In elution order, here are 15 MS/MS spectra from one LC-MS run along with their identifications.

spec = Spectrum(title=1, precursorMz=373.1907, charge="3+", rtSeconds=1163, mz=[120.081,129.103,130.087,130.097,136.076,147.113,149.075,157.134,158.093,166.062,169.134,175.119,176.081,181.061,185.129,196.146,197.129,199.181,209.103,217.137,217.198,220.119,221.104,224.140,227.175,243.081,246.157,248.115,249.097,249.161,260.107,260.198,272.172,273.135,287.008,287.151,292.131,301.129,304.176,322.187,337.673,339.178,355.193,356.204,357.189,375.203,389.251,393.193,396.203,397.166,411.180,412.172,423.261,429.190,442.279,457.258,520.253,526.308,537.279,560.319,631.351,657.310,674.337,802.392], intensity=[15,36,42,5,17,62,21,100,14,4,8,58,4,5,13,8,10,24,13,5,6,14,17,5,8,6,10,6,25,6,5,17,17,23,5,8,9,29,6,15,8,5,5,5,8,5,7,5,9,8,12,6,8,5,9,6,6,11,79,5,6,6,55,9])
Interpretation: AIMQHYQAR (confidence 0.99)
Chemical formula: C48H76N16O13S
Mass error: +0.4 ppm
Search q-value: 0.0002
Neutral mass: 1116.550 Da
Ions assigned:
y1	175.119
y2	246.157
y4	537.279
y5	674.337
y5 2+	337.673
y6	802.392
b2	185.129
y1-NH3	158.093
y3-H2O	356.204
y3-NH3	357.189
y4-NH3	520.253
y5-NH3	657.310
y6-NH3 2+	393.193
a2	157.134
internal MQH	397.166
internal QHY	429.190
immonium Y	136.076

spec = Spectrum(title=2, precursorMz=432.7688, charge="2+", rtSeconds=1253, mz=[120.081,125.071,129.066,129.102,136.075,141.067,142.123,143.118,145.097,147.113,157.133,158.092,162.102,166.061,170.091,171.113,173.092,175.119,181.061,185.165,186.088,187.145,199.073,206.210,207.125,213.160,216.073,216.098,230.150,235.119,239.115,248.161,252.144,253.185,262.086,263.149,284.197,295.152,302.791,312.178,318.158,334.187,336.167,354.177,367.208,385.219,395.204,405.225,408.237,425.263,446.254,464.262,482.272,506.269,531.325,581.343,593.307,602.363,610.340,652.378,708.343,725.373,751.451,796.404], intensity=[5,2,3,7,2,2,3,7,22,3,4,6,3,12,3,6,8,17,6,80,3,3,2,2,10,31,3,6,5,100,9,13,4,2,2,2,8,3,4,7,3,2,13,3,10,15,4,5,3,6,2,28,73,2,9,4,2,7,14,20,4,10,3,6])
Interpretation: LVAVPHTK (confidence 0.99)
Chemical formula: C40H69N11O10
Mass error: +0.2 ppm
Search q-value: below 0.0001
Neutral mass: 863.523 Da
Ions assigned:
y1	147.113
y2	248.161
y3	385.219
y4	482.272
y5	581.343
y6	652.378
y7	751.451
b2	213.160
b3	284.197
y1-H2O	129.102
y2-H2O	230.150
y3-H2O	367.208
y4-H2O	464.262
a2	185.165
internal VA-CO	143.118
internal VA	171.113
internal PH-CO	207.125
internal PH	235.119
internal HT	239.115
internal PHT-H2O	318.158
internal VPH	334.187
internal PHT	336.167
internal AVPH	405.225

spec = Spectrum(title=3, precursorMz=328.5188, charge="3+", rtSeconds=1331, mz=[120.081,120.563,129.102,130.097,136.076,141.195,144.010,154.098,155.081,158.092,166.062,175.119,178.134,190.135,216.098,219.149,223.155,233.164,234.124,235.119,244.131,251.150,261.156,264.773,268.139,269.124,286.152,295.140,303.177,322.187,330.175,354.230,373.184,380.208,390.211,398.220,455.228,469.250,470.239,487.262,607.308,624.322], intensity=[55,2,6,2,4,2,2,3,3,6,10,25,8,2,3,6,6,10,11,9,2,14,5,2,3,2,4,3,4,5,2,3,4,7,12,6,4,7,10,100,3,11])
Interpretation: VFLHPSQR (confidence 0.99)
Chemical formula: C45H70N14O11
Mass error: -0.3 ppm
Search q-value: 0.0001
Neutral mass: 982.535 Da
Ions assigned:
y1	175.119
y2	303.177
y3	390.211
y4	487.262
y4 2+	244.131
y5	624.322
y1-NH3	158.092
y2-NH3	286.152
y3-NH3	373.184
y4-H2O	469.250
y4-NH3	470.239
a2	219.149
internal SQ	216.098
internal LH-CO	223.155
internal HP	235.119
internal LH	251.150
internal FLH	398.220
immonium F	120.081

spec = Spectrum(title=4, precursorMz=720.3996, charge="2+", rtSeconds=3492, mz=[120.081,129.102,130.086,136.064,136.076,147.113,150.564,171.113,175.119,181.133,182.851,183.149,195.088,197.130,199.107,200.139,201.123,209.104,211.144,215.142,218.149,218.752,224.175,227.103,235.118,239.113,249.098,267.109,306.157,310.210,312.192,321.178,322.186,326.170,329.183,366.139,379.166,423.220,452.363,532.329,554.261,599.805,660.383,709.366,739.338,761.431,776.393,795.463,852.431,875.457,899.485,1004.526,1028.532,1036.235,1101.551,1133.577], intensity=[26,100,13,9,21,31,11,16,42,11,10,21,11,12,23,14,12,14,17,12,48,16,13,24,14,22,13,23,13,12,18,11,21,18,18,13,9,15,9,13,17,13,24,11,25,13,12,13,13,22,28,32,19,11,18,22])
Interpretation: KLPPEVMANIEAK (confidence 0.99)
Chemical formula: C64H110N16O19S
Mass error: -0.5 ppm
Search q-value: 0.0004
Neutral mass: 1438.785 Da
Ions assigned:
y1	147.113
y2	218.149
y7	776.393
y8	875.457
y9	1004.526
y10	1101.551
y11 2+	599.805
y1-H2O	129.102
y1-NH3	130.086
y2-H2O	200.139
y2-NH3	201.123
y3-H2O	329.183
b2-H2O	224.175
internal PEV	326.170
internal PPEV	423.220
internal PPEVM	554.261

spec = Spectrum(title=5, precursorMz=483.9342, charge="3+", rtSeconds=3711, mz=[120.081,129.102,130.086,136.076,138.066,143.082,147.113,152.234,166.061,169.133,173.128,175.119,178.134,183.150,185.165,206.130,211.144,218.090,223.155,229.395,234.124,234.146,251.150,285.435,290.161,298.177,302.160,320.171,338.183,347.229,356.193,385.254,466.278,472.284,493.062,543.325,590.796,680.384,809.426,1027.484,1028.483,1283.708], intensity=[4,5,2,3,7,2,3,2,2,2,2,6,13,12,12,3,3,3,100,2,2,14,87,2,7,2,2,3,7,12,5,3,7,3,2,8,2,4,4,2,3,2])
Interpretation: LVPLSMEHASPLR (confidence 0.90)
Chemical formula: C64H108N18O18S
Mass error: -0.1 ppm
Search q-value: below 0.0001
Neutral mass: 1448.781 Da
Ions assigned:
y1	175.119
y3	385.254
y4	472.284
y5	543.325
y6	680.384
y7	809.426
a2	185.165

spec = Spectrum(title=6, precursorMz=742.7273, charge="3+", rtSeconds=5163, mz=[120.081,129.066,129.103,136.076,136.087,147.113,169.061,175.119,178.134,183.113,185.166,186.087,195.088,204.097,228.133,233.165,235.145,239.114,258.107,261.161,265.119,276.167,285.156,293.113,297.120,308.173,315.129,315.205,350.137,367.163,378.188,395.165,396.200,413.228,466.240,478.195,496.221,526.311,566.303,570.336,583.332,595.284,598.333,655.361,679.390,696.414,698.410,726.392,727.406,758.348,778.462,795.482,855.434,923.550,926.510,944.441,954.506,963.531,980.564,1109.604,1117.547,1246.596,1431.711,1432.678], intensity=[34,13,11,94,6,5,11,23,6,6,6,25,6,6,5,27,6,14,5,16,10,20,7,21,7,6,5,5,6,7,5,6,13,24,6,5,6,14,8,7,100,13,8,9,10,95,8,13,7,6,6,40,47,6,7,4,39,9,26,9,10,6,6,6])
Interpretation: LFVTHGAEVYEGQVIGIHTR (confidence 0.99)
Chemical formula: C101H156N28O29
Mass error: +0.3 ppm
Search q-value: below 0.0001
Neutral mass: 2225.160 Da
Ions assigned:
y1	175.119
y2	276.167
y3	413.228
y4	526.311
y5	583.332
y6	696.414
y7	795.482
y8	923.550
y9	980.564
y10	1109.604
b2	261.161
b5	598.333
b6	655.361
b7	726.392
b8	855.434
b9	954.506
b11	1246.596
b13	1431.711
y3-NH3	396.200
y5-NH3	566.303
y6-NH3	679.390
y7-NH3	778.462
y9-NH3	963.531
a2	233.165
a9	926.510
internal GA	129.066
internal GQ	186.087
internal HG	195.088
internal QV	228.133
internal TH	239.114
internal GAE	258.107
internal YE-CO	265.119
internal GQV	285.156
internal YE	293.113
internal EGQ-H2O	297.120
internal GIH	308.173
internal EGQ	315.129
internal YEG	350.137
internal HGAE	395.165
internal YEGQ	478.195
immonium F	120.081
immonium Y	136.076

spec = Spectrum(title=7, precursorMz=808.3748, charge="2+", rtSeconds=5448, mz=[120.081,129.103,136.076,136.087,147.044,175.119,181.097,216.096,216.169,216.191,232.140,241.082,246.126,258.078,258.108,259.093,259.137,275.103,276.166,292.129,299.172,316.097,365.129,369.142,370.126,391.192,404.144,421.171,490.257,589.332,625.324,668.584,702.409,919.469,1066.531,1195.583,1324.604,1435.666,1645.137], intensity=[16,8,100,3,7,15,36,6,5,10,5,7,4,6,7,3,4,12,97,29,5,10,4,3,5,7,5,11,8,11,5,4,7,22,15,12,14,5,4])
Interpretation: YQEEFGC[Carbamidomethyl]IVVDTR (confidence 0.99)
Chemical formula: C70H106N18O24S
Mass error: +0.1 ppm
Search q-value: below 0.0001
Neutral mass: 1614.735 Da
Ions assigned:
y1	175.119
y2	276.166
y3	391.192
y4	490.257
y5	589.332
y6	702.409
y8	919.469
y9	1066.531
y10	1195.583
y11	1324.604
b2	292.129
b3	421.171
y2-NH3	259.137
y12-NH3	1435.666
b2-NH3	275.103
b3-NH3	404.144
internal EE-H2O	241.082
internal QE	258.108
internal EE	259.093
internal FGC[Carbamidomethyl]	365.129
immonium F	120.081
immonium Y	136.076

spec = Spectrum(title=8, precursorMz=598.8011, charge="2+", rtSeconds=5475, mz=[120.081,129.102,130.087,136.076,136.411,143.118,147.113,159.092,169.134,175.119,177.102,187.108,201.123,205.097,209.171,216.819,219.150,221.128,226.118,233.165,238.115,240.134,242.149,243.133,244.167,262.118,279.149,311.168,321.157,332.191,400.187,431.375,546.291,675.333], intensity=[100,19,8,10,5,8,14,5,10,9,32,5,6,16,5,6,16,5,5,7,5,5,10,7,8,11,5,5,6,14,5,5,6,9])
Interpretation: GFGFLEVDGQK (confidence 0.99)
Chemical formula: C55H81N13O17
Mass error: +0.3 ppm
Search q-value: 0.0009
Neutral mass: 1195.588 Da
Ions assigned:
y1	147.113
y3	332.191
y5	546.291
y6	675.333
b2	205.097
b3	262.118
y1-H2O	129.102
y1-NH3	130.087
a2	177.102
internal LE	243.133
immonium F	120.081

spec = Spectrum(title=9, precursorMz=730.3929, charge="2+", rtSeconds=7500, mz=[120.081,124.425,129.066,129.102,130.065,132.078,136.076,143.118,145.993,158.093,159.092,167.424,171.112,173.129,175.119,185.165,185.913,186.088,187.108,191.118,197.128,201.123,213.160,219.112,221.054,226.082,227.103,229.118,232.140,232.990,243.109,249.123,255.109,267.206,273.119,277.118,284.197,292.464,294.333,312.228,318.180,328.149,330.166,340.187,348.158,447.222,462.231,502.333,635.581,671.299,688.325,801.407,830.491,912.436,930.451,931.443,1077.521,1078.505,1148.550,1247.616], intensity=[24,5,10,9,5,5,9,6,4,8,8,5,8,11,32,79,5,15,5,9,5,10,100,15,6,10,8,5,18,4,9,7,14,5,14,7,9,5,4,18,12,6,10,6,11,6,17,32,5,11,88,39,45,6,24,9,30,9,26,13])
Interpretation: VLVAFELPETEGR (confidence 0.99)
Chemical formula: C66H106N16O21
Mass error: -0.4 ppm
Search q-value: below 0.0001
Neutral mass: 1458.771 Da
Ions assigned:
y1	175.119
y2	232.140
y4	462.231
y6	688.325
y7	801.407
y8	930.451
y9	1077.521
y10	1148.550
y11	1247.616
b2	213.160
b3	312.228
y1-NH3	158.093
y6-NH3	671.299
y8-H2O	912.436
a2	185.165
internal VA-CO	143.118
internal VA	171.112
internal AF-CO	191.118
internal AF	219.112
internal PE	227.103
internal FE-CO	249.123
internal FE	277.118
internal LVA	284.197
internal VAF	318.180
internal PET	328.149
internal ELP	340.187
internal AFE	348.158
internal VAFE	447.222
immonium F	120.081

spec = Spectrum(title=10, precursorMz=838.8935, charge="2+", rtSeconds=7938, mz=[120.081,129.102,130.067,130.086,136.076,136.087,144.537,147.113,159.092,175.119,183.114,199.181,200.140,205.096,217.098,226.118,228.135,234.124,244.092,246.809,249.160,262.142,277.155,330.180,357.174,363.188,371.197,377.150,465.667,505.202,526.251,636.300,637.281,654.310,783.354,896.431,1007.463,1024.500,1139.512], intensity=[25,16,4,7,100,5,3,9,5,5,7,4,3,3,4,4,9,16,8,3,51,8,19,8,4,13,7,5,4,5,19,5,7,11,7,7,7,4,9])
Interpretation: YLNFDQLEQYTDK (confidence 0.99)
Chemical formula: C76H109N17O26
Mass error: -0.3 ppm
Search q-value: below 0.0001
Neutral mass: 1675.772 Da
Ions assigned:
y1	147.113
y2	262.142
y3	363.188
y4	526.251
y5	654.310
y6	783.354
y7	896.431
y8	1024.500
y9	1139.512
b2	277.155
y1-H2O	129.102
y1-NH3	130.086
y5-H2O	636.300
y5-NH3	637.281
y8-NH3	1007.463
a2	249.160
internal LN-CO	200.140
internal LN	228.135
internal DQ	244.092
internal DQL	357.174
internal NFDQ	505.202
immonium F	120.081
immonium Y	136.076

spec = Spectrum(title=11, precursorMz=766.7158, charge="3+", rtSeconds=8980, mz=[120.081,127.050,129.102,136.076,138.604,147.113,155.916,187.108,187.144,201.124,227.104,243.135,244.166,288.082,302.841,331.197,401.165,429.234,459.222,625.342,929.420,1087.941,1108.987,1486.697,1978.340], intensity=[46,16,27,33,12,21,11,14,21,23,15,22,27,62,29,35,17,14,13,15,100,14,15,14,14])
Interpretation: GDDISVLELNVTLPENEESPK (confidence 0.90)
Chemical formula: C98H160N24O39
Mass error: -0.8 ppm
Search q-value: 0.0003
Neutral mass: 2297.126 Da
Ions assigned:
y1	147.113
y2	244.166
y3	331.197
y8	929.420
b3	288.082
b4	401.165
y1-H2O	129.102
internal SV	187.108
internal IS	201.124
internal PE	227.104
internal LE	243.135
internal SVLE	429.234

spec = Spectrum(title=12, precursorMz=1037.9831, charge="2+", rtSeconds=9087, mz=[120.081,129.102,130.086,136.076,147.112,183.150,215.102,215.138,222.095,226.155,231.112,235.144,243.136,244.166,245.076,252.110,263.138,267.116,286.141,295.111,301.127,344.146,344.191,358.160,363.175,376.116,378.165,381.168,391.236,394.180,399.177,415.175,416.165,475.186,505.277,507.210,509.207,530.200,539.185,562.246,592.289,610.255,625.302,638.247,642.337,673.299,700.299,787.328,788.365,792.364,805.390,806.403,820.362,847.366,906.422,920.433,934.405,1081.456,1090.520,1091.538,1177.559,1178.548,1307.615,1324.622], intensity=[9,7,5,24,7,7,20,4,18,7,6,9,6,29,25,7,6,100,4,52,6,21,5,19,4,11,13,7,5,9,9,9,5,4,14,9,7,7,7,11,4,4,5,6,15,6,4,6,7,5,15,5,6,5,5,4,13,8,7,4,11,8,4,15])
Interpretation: MYVDEIFSGLDYHNFPK (confidence 0.99)
Chemical formula: C97H135N21O28S
Mass error: +0.5 ppm
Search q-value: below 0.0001
Neutral mass: 2073.952 Da
Ions assigned:
y1	147.112
y2	244.166
y3	391.236
y4	505.277
y5	642.337
y6	805.390
y7	920.433
y9	1090.520
y10	1177.559
y11	1324.622
b2	295.111
b3	394.180
b4	509.207
b5	638.247
y1-H2O	129.102
y1-NH3	130.086
y2-H2O	226.155
y5-NH3	625.302
y6-NH3	788.365
y11-NH3	1307.615
a2	267.116
a5	610.255
internal VD	215.102
internal EI-CO	215.138
internal YV-CO	235.144
internal EI	243.136
internal DE	245.076
internal HN	252.110
internal YV	263.138
internal GLD	286.141
internal YH	301.127
internal VDE	344.146
internal DEI	358.160
internal YVD	378.165
internal HNF	399.177
internal YHN	415.175
internal YVDE	507.210
internal DYHN	530.200
immonium F	120.081
immonium Y	136.076

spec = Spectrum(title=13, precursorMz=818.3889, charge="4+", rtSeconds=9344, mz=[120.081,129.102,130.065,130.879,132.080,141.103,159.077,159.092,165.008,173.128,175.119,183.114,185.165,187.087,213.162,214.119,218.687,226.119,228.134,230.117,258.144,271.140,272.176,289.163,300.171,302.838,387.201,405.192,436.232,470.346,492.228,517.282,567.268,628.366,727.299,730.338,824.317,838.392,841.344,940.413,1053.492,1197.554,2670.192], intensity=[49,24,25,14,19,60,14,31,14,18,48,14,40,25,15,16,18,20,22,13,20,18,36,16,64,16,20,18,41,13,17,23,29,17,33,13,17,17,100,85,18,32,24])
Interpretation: LWSPMGFPIHHANEASAQVGSIVNC[Carbamidomethyl]MFNR (confidence 0.90)
Chemical formula: C144H216N42O40S3
Mass error: -1.7 ppm
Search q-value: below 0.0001
Neutral mass: 3269.526 Da
Ions assigned:
y1	175.119
y2	289.163
y3	436.232
y4	567.268
y5	727.299
y6	841.344
y7	940.413
y8	1053.492
y10	1197.554
b2	300.171
b3	387.201
y6-NH3	824.317
a2	272.176
internal AS	159.077
internal VN	214.119
internal QV	228.134
internal GSI	258.144
immonium F	120.081
immonium W	159.092

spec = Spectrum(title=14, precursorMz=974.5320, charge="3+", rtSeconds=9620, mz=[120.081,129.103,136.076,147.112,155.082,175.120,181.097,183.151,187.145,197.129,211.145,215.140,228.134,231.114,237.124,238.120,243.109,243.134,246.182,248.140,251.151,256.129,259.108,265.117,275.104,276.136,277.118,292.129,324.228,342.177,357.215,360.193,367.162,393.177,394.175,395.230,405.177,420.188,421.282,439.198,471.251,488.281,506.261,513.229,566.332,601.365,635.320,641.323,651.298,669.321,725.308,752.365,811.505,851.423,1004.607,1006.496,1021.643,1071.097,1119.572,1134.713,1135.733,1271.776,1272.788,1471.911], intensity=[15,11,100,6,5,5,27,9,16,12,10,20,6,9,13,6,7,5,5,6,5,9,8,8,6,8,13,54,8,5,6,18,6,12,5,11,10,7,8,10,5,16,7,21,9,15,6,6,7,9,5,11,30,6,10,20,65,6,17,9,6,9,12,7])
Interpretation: LTYQFEPGTAADGVTVHIPLPILNQVK (confidence 0.90)
Chemical formula: C135H213N33O39
Mass error: +1.5 ppm
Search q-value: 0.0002
Neutral mass: 2920.574 Da
Ions assigned:
y1	147.112
y2	246.182
y4	488.281
y5	601.365
y7	811.505
y9	1021.643
y10	1134.713
y11	1271.776
y13	1471.911
b2	215.140
b4	506.261
y1-H2O	129.103
y3-NH3	357.215
y4-NH3	471.251
y9-NH3	1004.607
b2-H2O	197.129
b3-H2O	360.193
b5-H2O	635.320
a2	187.145
internal PG	155.082
internal IP-CO	183.151
internal IP	211.145
internal LN	228.134
internal TY-CO	237.124
internal PGT-H2O	238.120
internal NQ	243.109
internal QF-CO	248.140
internal HI	251.151
internal PGT	256.129
internal FE-H2O	259.108
internal TY	265.117
internal QF	276.136
internal FE	277.118
internal YQ	292.129
internal IPL	324.228
internal NQV	342.177
internal TYQ	393.177
internal QFE	405.177
internal IPLP	421.282
internal YQF	439.198
internal PGTAAD	513.229
internal PILNQ	566.332
immonium F	120.081
immonium Y	136.076
y11 13C	1272.788

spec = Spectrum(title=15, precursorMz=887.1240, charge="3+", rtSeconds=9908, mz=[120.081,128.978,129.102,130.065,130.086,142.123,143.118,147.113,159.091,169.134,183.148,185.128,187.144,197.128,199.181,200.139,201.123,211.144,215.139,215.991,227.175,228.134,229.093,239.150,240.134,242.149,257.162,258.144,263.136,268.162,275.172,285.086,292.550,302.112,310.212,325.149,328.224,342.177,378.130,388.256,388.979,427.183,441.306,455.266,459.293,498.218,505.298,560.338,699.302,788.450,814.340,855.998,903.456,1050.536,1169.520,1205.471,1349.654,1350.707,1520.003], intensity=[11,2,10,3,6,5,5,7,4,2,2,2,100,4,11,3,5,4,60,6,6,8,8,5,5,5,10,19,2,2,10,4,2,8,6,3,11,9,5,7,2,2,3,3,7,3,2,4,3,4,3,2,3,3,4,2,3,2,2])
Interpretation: TLILNNLEFDHADIFDDLTAIQK (confidence 0.90)
Chemical formula: C120H187N29O39
Mass error: -1.5 ppm
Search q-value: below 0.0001
Neutral mass: 2658.350 Da
Ions assigned:
y1	147.113
y2	275.172
y3	388.256
y4	459.293
y5	560.338
y7	788.450
y9	1050.536
b2	215.139
b3	328.224
b4	441.306
y1-H2O	129.102
y1-NH3	130.086
y2-H2O	257.162
y2-NH3	258.144
b2-H2O	197.128
b3-H2O	310.212
a2	187.144
internal AI	185.128
internal LI-CO	199.181
internal LN-CO	200.139
internal LI	227.175
internal LN	228.134
internal NN	229.093
internal IQ	242.149
internal LNN	342.177
internal FDD	378.130
immonium F	120.081

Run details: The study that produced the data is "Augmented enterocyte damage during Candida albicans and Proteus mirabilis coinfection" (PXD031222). The study covers Candida albicans and Proteus mirabilis HI4320. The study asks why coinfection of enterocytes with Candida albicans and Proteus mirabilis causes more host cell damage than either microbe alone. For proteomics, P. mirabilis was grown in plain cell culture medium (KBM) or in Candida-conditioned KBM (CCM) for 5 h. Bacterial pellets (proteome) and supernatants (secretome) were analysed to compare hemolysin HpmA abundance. Enzymatic digestion was performed using trypsin. Data were collected on Q Exactive HF.